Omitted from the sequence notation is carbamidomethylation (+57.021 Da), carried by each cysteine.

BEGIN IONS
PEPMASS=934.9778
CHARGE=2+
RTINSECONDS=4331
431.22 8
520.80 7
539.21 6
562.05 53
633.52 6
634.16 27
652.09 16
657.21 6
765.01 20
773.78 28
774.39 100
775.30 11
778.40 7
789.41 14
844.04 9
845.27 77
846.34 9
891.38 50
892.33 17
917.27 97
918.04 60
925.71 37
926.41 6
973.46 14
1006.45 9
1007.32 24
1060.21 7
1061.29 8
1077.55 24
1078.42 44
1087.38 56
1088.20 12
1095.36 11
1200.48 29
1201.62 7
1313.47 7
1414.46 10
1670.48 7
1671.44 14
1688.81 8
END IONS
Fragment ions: 431.22 (y(3)) | 539.21 (b(4)-NH3) | 562.05 (y(4)) | 652.09 (b(5)-NH3) | 657.21 (y(11)²⁺) | 765.01 (b(6)-NH3) | 774.39 (y(6)) | 775.30 (y(6)+i) | 789.41 (y(13)²⁺) | 845.27 (y(7)) | 846.34 (y(7)+i) | 925.71 (p-H2O²⁺) | 973.46 (y(8)) | 1006.45 (b(8)-H2O) | 1007.32 (b(8)-NH3) | 1077.55 (b(9)-H2O) | 1078.42 (b(9)-NH3) | 1087.38 (y(9)) | 1088.20 (y(9)+i) | 1095.36 (b(9)) | 1200.48 (y(10)) | 1201.62 (y(10)+i) | 1313.47 (y(11)) | 1414.46 (y(12)) | 1670.48 (b(14)-H2O) | 1688.81 (b(14))
Ranking:
- QYYTLLNQAPDMLHR(+6) | 99%
Modifications: a heavy SILAC label on R15
Explained intensity: 64%
Protein: Ras GTPase-activating protein-binding protein 1 (G3bp1, P97855)
Location: 18-32
Measured neutral mass: 1867.941 Da
Order not fixed by the main ion series: Q1-Y2, P10-D11, L13-H14

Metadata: Species: Mus musculus. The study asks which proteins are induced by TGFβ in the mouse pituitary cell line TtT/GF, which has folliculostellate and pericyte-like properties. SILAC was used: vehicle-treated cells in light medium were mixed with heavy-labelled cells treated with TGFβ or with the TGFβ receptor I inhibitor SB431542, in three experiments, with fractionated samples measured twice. Experimental condition: strain: TtT/GF; material: cultured cells; silac mix: vehicle (light) and SB431542 TGFβ receptor I inhibitor (heavy); fraction: fraction 15. The protein sample was treated with trypsin for digestion. Mass spectrometer: LTQ Orbitrap. Fragment m/z values are accurate only to about 0.5.